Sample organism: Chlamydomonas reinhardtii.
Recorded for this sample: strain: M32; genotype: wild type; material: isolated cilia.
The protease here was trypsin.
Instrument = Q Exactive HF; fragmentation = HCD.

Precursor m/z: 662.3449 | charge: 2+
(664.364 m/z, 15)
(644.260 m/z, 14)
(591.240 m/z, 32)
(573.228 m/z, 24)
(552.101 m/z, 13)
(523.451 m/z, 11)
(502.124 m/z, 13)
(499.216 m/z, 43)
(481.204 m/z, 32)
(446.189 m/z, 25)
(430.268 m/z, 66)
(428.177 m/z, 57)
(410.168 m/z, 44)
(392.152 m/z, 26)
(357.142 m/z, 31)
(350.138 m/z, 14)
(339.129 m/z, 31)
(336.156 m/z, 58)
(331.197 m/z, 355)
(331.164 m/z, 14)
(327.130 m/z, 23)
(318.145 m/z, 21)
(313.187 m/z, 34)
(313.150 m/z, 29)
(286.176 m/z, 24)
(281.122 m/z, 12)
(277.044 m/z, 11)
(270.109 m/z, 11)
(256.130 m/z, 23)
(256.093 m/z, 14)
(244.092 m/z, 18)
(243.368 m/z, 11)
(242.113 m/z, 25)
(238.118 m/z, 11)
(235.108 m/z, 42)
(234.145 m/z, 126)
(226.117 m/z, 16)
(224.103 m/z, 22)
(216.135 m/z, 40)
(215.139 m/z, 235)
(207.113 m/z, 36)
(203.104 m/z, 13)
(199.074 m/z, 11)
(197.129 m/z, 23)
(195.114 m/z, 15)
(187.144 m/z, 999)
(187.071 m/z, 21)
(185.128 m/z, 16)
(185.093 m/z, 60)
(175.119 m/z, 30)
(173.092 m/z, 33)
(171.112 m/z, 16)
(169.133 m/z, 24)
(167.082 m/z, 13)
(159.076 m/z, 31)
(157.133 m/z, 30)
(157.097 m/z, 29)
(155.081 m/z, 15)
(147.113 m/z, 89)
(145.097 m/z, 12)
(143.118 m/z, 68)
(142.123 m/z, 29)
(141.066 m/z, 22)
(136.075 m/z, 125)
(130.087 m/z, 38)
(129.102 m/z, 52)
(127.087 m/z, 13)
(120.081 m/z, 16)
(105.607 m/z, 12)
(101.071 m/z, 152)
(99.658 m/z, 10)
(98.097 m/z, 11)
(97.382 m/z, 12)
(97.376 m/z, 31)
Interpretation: TLADGTTAYVPSK
Reliability: 99%
Also possible: n/a
Theoretical neutral mass: 1322.6718 Da; Error: +2.6 ppm; Explained intensity: 71%; Bonds covered: 7 of 12; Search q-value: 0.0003; Neutral mass: 1322.675 Da; Order not shown by the fragments: T1-L2, D4-T7, A8-Y9
Peak labels: 147.113 -> y1, 234.145 -> y2, 331.197 -> y3, 430.268 -> y4, 664.364 -> y6, 215.139 -> b2, 286.176 -> b3, 129.102 -> y1-H2O, 130.087 -> y1-NH3, 216.135 -> y2-H2O, 313.187 -> y3-H2O, 197.129 -> b2-H2O, 187.144 -> a2, 141.066 -> int GT-H2O, 145.097 -> int TA-CO, 155.081 -> int TA-H2O, 157.097 -> int PS-CO, 157.133 -> int LA-CO, 159.076 -> int GT, 167.082 -> int PS-H2O, 173.092 -> int TA, 185.093 -> int PS, 185.128 -> int LA, 187.071 -> int AD, 203.104 -> int TT, 207.113 -> int AY-CO, 235.108 -> int AY, 244.092 -> int ADG, 318.145 -> int TAY-H2O, 336.156 -> int TAY, 136.075 -> imm(Y)